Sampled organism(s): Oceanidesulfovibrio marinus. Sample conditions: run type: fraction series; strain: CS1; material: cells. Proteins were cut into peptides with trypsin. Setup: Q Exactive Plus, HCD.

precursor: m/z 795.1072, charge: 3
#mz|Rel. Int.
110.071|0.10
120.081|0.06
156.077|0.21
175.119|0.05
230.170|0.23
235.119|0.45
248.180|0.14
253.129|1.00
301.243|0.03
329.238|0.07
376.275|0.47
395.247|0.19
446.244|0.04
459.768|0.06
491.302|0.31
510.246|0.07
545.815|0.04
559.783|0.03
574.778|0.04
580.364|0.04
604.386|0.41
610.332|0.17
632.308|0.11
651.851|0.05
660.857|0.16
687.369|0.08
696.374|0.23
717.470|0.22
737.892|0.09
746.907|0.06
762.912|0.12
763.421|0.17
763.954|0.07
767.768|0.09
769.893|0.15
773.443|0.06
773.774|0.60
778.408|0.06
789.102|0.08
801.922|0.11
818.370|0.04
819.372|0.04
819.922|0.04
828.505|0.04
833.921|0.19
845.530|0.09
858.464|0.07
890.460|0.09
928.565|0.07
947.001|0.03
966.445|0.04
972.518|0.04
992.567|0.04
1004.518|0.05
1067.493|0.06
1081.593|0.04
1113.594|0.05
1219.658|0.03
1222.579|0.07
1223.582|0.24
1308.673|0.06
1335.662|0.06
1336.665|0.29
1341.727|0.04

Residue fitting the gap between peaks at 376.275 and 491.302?
The two peaks differ by 115.027; this matches aspartate (D), residue mass 115.027.

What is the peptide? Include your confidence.
[TMT6plex]-SK[TMT6plex]DEATETAM[Oxidation]QLLDK[TMT6plex]
Posterior probability: 99%
Close rivals: none close

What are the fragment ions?
parent-CH4SO+++ = 773.774, y1 = 376.275, y3 = 604.386, y2 = 491.302, whole tag = 230.170, b9++ = 696.374, y4 = 717.470, b3++ = 395.247, b11++ = 833.921, b7++ = 610.332, b8++ = 660.857, b10++ = 769.893, y5 = 845.530, b12++ = 890.460, b9-H2O++ = 687.369, parent-H2O+++ = 789.102, y6-CH4SO = 928.565, b4++ = 459.768, b8-H2O++ = 651.851, b14++ = 1004.518, b6++ = 545.815, y5-NH3 = 828.505, y6 = 992.567, b13++ = 947.001, b7 = 1219.658

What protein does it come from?
Peptide ABC transporter ATP-binding protein (DQK91_17570, A0A6P1ZFU4), residues 138 to 152 (shared; other genes: 1).

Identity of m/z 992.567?
mz=992.567; ion=y6; description=the last 6 residues (MQLLDK), charge 1+